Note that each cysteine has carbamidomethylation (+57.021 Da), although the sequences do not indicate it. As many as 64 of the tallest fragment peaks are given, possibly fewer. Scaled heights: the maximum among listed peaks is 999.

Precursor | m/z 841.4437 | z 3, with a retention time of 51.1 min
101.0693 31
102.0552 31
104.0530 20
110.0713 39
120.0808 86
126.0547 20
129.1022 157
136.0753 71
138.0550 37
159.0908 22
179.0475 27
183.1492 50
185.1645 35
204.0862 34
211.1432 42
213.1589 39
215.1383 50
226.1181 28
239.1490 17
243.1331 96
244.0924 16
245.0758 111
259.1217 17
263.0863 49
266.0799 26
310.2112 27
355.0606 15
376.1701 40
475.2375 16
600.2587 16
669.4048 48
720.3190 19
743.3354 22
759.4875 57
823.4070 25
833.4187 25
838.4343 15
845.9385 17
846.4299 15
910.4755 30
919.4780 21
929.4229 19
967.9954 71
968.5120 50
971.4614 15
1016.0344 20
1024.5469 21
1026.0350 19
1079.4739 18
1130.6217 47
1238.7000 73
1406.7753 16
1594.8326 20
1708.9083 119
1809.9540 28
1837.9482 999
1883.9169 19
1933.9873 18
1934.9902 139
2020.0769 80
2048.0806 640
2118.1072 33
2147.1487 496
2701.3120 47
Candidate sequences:
  VRPPVPLPASSHPASTNEPIVLED	90%
Elemental formula: C112H180N30O36
Explained intensity: 77%
Bonds covered: 9 of 23
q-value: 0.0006
Protein match: Metastasis-associated protein MTA2 (Mta2, Q9R190)
Position in protein: 645-668
Order not fixed by the main ion series: V1-L7, P8-H12, P13-A14, S15-N17, E23-D24
Fragment assignments: 1837.9482 is b(18), 2048.0806 is b(20), 2147.1487 is b(21), 1934.9902 is b(19), 1708.9083 is b(17), 245.0758 is y(2)-H2O, 243.1331 is int. LE, 2020.0769 is a(20), 1238.7000 is b(12), 967.9954 is b(19)^2+, 759.4875 is b(7), 215.1383 is int. LE-CO, 183.1492 is int. PL-CO, 263.0863 is y(2), 1130.6217 is b(22)^2+, 211.1432 is int. PL, 376.1701 is y(3), 110.0713 is imm(H), 213.1589 is int. IV, 185.1645 is int. IV-CO, 102.0552 is imm(E), 910.4755 is b(18)-H2O^2+, 1809.9540 is a(18), 310.2112 is int. VPL, 919.4780 is b(18)^2+, 1024.5469 is b(20)^2+, 1016.0344 is b(20)-NH3^2+, 239.1490 is b(2)-NH3, 1406.7753 is b(14), 244.0924 is int. NE, 600.2587 is int. PASTNE, 475.2375 is y(4)

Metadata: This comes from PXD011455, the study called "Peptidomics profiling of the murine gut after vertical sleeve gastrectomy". Species sampled: Mus musculus. Sample conditions: extract: 80% acetonitrile supernatant, HLB solid phase extraction, reduced and alkylated peptides. Enzyme: none (no digestion step). Acquired on Q Exactive.